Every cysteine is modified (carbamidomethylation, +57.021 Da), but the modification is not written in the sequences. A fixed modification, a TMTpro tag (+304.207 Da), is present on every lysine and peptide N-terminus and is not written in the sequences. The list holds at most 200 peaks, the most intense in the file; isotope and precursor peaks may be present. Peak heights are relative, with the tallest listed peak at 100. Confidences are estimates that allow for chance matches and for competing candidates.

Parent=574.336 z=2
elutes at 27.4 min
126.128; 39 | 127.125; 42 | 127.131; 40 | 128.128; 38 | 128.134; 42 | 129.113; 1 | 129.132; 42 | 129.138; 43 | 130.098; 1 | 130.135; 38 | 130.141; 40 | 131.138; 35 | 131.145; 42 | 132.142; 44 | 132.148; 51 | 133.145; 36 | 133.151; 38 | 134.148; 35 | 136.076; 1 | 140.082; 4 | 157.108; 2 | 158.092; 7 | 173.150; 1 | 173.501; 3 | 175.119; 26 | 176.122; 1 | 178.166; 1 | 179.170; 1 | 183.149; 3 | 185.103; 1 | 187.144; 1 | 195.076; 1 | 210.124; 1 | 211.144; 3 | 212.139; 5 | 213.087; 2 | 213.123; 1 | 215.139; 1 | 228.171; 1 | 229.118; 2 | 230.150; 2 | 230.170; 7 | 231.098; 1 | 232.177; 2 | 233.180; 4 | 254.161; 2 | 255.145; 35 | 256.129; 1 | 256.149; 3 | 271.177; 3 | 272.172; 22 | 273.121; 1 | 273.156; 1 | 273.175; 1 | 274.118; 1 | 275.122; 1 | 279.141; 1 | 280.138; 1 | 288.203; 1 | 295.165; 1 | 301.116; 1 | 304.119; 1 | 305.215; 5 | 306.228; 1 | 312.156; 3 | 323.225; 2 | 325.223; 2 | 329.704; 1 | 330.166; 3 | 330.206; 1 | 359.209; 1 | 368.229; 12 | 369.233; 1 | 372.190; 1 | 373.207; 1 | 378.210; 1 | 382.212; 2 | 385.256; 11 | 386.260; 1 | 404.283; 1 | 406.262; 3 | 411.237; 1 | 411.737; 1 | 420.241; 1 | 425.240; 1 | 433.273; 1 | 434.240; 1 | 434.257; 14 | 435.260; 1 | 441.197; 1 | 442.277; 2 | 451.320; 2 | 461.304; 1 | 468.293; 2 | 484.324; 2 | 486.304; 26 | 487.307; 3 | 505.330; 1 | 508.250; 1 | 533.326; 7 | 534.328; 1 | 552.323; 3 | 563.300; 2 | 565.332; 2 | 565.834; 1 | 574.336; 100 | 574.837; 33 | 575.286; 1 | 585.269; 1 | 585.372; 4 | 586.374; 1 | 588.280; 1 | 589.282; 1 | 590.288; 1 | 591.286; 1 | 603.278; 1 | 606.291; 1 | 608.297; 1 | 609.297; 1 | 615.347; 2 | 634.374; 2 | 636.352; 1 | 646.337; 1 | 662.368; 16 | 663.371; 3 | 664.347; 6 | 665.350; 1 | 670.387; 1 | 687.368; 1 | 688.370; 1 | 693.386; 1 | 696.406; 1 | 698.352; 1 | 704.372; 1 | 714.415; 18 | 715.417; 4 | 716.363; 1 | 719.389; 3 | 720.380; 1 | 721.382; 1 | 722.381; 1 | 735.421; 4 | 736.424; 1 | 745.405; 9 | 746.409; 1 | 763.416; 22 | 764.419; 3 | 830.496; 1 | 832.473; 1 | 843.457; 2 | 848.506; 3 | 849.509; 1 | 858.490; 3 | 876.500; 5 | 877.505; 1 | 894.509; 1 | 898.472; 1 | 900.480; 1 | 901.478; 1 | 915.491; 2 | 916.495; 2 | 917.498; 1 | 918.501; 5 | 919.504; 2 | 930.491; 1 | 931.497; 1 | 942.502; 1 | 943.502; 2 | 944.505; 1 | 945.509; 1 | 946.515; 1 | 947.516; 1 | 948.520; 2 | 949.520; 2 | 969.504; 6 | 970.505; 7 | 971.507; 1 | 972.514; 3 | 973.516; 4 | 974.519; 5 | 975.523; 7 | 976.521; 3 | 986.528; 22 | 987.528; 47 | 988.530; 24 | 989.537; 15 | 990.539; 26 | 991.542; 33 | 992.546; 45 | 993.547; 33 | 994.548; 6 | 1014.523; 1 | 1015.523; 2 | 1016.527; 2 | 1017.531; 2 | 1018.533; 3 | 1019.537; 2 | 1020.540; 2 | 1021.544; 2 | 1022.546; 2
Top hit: EVETLPR (0.90)
Modifications: only the fixed ones
Calculated mass: 1146.6569 Da
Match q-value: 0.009
Organism: Rattus norvegicus
Observed mass: 1146.657 Da
Residues whose order the peaks leave open: none
Fragment annotation: 126.13 tag reporter, 127.13 tag reporter, 127.13 tag reporter, 128.13 tag reporter, 128.13 tag reporter, 129.11 Imm-R, 129.13 tag reporter, 129.14 tag reporter, 130.14 tag reporter, 130.14 tag reporter, 131.14 tag reporter, 131.15 tag reporter, 132.14 tag reporter, 132.15 tag reporter, 133.15 tag reporter, 133.15 tag reporter, 134.15 tag reporter, 157.11 y1-H2O, 158.09 y1-NH3, 175.12 y1, 176.12 y1 iso1, 183.15 internal-LP-CO, 187.14 internal-TL-CO, 211.14 internal-LP, 213.09 internal-ET-H2O, 215.14 internal-TL, 229.12 internal-VE, 231.10 internal-ET, 254.16 y2-H2O, 255.15 y2-NH3, 256.15 y2-NH3 iso1, 272.17 y2, 273.18 y2 iso1, 305.22 intact tag, 312.16 internal-VET-H2O, 330.17 internal-VET, 368.23 y3-NH3, 369.23 y3-NH3 iso1, 385.26 y3, 386.26 y3 iso1, 406.26 a1, 434.26 b1, 435.26 b1 iso1, 468.29 y4-H2O, 486.30 y4, 487.31 y4 iso1, 505.33 a2, 533.33 b2, 534.33 b2 iso1, 565.33 prec-H2O^2, 565.83 prec-H2O^2 iso1, 574.34 prec^2, 574.84 prec^2 iso1, 615.35 y5, 634.37 a3, 662.37 b3, 663.37 b3 iso1, 696.41 y6-H2O, 714.42 y6, 715.42 y6 iso1, 735.42 a4, 736.42 a4 iso1, 745.41 b4-H2O, 746.41 b4-H2O iso1, 763.42 b4, 764.42 b4 iso1, 848.51 a5, 849.51 a5 iso1, 858.49 b5-H2O, 876.50 b5, 877.51 b5 iso1

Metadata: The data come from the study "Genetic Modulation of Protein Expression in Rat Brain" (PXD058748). The biological source of the sample is Rattus norvegicus. The protease used was trypsin. Measured on Orbitrap Fusion (HCD).